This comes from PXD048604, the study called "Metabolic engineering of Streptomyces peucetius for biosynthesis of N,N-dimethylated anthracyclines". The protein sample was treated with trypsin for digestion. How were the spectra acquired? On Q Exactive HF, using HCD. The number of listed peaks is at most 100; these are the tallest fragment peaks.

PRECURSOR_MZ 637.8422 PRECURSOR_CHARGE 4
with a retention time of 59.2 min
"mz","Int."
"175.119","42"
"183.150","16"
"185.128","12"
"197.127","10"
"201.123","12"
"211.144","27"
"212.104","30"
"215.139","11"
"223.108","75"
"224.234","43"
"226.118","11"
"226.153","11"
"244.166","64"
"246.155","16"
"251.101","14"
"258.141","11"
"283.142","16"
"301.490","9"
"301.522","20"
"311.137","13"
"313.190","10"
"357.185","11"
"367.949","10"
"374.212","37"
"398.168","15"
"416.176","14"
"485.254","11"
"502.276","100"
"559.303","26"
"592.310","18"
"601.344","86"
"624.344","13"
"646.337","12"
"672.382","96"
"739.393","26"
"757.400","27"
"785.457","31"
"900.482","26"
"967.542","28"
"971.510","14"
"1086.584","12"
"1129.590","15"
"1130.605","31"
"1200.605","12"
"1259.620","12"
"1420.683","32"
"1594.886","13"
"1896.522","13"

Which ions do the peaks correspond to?
175.12 is y1, 246.16 is y2, 374.21 is y3, 502.28 is y4, 601.34 is y5, 672.38 is y6, 785.46 is y7, 900.48 is y8, 971.51 is y9, 1129.59 is y11, 559.30 is b5, 757.40 is b7, 967.54 is b9, 1130.61 is b10, 357.19 is y3-NH3, 485.25 is y4-NH3, 592.31 is y12-NH3++, 739.39 is b7-H2O, 183.15 is internal PL-CO, 185.13 is internal LA, 197.13 is internal TL-H2O, 211.14 is internal PL, 215.14 is internal TL, 283.14 is internal YF-CO, 311.14 is internal YF

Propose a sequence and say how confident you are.
KTLTDPTPLYFAAGTADLAVQQAR (99%)

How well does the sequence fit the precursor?
Error +2.5 ppm vs. calculated m/z 637.8406.

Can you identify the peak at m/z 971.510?
m/z 971.510 is labelled y9, which refers to the last 9 residues (ADLAVQQAR), charge 1+.